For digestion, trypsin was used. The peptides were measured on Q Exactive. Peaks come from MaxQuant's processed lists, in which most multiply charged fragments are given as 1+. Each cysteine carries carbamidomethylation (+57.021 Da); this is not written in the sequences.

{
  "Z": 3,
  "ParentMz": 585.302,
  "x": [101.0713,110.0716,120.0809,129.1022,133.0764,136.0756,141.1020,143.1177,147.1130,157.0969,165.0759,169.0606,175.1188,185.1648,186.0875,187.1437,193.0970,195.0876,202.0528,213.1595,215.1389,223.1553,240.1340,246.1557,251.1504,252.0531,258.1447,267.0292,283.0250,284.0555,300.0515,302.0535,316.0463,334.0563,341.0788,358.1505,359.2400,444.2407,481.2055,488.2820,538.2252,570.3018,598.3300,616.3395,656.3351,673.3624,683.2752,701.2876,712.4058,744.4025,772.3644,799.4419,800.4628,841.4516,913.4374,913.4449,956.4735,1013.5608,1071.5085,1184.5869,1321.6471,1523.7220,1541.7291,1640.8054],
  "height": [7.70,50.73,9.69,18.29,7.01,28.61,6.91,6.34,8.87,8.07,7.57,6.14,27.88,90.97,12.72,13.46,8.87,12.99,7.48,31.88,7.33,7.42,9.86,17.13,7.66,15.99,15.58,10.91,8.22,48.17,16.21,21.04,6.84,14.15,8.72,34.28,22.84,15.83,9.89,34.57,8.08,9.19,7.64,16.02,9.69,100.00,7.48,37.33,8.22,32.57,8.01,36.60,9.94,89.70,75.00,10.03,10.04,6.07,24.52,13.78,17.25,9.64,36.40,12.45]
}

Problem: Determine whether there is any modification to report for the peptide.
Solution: Nope.

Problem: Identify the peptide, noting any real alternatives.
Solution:
  IVYGHLDDPAGQEIAR (very high)

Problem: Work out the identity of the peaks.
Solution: 101.0713 immonium Q | 110.0716 immonium H | 136.0756 immonium Y | 175.1188 y1 | 185.1648 a2 | 186.0875 int(GQ) | 195.0876 int(GH) | 213.1595 b2 | 223.1553 int(HL-28) | 246.1557 y2 | 251.1504 int(HL) | 358.1505 int(YGH) | 359.2400 y3 | 481.2055 int(HLDD) | 488.2820 y4 | 570.3018 b5 | 598.3300 y5-18 | 616.3395 y5 | 656.3351 y6-17 | 673.3624 y6 | 744.4025 y7 | 841.4516 y8 | 913.4449 b8 | 956.4735 y9 | 1071.5085 y10 | 1184.5869 y11 | 1321.6471 y12 | 1523.7220 y14-18 | 1541.7291 y14 | 1640.8054 y15

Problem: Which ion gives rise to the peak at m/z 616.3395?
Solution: You are looking at y5 at m/z 616.3395, which corresponds to the last 5 residues (QEIAR), charge 1+.

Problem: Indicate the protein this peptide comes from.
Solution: Aconitate hydratase, mitochondrial (aco2, Q6PEI6), residues 71 to 86.

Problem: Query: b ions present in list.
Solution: b2, b5 and b8.